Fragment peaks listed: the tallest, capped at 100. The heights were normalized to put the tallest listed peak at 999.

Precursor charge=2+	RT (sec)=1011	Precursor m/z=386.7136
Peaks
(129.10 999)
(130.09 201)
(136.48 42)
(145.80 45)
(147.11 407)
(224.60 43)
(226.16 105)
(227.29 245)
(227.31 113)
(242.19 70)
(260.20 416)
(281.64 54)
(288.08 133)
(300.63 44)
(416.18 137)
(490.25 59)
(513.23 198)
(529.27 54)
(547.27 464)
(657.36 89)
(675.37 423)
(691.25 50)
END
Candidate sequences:
1. PKGDDLK (0.50)
2. PKGDDIK (0.50)
Measured neutral mass: 771.413 Da
Peak annotations under the best match:
- 147.11: y1
- 260.20: y2
- 490.25: y4
- 547.27: y5
- 675.37: y6
- 226.16: b2
- 513.23: b5
- 129.10: y1-H2O
- 130.09: y1-NH3
- 242.19: y2-H2O
- 529.27: y5-H2O
- 657.36: y6-H2O
- 288.08: internal GDD
- 416.18: internal KGDD

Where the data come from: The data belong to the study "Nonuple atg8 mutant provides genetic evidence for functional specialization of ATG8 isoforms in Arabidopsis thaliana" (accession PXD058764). Sample species: Arabidopsis thaliana. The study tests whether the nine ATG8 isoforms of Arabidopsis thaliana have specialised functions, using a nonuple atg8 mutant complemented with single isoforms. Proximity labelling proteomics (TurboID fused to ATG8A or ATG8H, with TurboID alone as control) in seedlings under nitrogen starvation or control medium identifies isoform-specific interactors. Sample details: strain: Col-0; material: seedlings, 7-day-old; extract: streptavidin pull-down of biotinylated proteins, on-bead trypsin digest. Digestion: trypsin. Setup: Orbitrap Exploris 480, HCD.